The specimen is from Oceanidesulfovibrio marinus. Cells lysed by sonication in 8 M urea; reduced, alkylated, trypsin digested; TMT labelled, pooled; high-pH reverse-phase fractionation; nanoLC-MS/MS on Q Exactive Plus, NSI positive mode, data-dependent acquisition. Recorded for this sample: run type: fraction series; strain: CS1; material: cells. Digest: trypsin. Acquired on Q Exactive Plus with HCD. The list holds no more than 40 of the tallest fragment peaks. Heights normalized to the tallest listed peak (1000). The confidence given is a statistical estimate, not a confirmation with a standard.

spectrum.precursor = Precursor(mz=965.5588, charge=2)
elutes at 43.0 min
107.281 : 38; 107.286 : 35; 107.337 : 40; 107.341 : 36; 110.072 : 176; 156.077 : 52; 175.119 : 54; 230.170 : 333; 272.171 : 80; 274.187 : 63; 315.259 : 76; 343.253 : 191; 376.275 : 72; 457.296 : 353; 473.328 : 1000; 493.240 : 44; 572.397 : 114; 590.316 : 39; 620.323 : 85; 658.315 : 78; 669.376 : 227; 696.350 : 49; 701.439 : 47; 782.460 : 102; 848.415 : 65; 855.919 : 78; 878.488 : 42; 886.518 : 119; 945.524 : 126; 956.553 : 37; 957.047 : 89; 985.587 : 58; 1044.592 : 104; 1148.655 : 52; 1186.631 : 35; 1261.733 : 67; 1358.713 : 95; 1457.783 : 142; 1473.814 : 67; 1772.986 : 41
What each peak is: 473.328 y2 | 457.296 b2 | 230.170 intact tag | 669.376 b4 | 343.253 b1 | 1457.783 b11 | 945.524 b6 | 886.518 y6 | 572.397 y3 | 1044.592 b7 | 782.460 b5 | 1358.713 b10 | 957.047 prec-NH3++ | 315.259 a1 | 376.275 y1 | 1261.733 y9 | 1473.814 y11 | 985.587 y7 | 1148.655 y8 | 701.439 y4 | 956.553 prec-H2O++
Top candidate: [+229.1629]-LNPDLYVGQEVPK[+229.1629], probability 99%
Formula: C83[13C]8H146N18[15N]2O25
Calculated mass: 1929.0977 Da
Share of listed intensity explained: 75%
Cleavages seen: 10 of 12
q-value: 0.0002